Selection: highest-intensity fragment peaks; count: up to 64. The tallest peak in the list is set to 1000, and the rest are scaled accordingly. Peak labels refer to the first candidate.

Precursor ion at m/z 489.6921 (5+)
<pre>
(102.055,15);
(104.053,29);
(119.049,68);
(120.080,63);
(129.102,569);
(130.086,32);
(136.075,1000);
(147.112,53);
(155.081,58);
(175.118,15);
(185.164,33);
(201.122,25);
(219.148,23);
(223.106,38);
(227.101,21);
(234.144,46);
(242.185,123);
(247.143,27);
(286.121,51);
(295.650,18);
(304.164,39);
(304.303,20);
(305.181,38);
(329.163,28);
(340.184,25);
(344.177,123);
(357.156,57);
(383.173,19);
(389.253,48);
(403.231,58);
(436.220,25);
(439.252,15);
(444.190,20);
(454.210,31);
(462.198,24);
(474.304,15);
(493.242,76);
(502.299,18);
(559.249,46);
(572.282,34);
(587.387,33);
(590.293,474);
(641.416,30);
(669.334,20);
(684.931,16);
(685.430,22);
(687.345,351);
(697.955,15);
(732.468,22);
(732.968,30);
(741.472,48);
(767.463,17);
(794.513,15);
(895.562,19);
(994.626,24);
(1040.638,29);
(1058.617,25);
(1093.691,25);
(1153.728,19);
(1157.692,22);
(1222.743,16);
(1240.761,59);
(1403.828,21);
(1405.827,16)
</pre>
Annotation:
y1: 147.112
y2: 234.144
y3: 305.181
y4: 436.220
y5: 493.242
y6: 590.293
y6^2+: 295.650
y7: 687.345
y7^2+: 344.177
b2: 242.185
b3: 389.253
b5: 587.387
b11^2+: 641.416
b12^2+: 697.955
b13^2+: 741.472
y1-18: 129.102
y1-17: 130.086
y6-18: 572.282
y7-18: 669.334
b13-18^2+: 732.468
int PG: 155.081
int IS: 201.122
int FV-28: 219.148
int PE: 227.101
int FV: 247.143
int PGM: 286.121
int PEL: 340.184
int PGMA: 357.156
int PPGM: 383.173
int PELV: 439.252
int PGMAS: 444.190
int PPGMA: 454.210
int KFVV: 474.304
imm. E: 102.055
imm. M: 104.053
imm. F: 120.080
imm. Y: 136.075
b13-18^2+ isotope: 732.968
Rank 1: IKFVVKKPELVISYLPPGMASK (confidence 99%)
Mods: none; Formula: C117H194N26O28S; Theoretical neutral mass: 2443.4277 Da; Precursor mass error: -1.4 ppm; From protein: General transcription factor II-I (GTF2I, P78347); Species: Homo sapiens; Observed mass: 2443.424 Da

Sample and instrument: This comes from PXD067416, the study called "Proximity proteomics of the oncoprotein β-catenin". The sample analysed here came from Homo sapiens. Conditions of this sample: strain: HEK293T; material: cells, streptavidin pull-down of biotinylated proteins; treatment: biotin; dose: 500 µM biotin; time: 3 h biotin labelling; medium: DMEM with 10% fetal bovine serum. Cleavage enzyme: trypsin. The spectra come from LTQ Orbitrap Velos, and fragmentation was by HCD.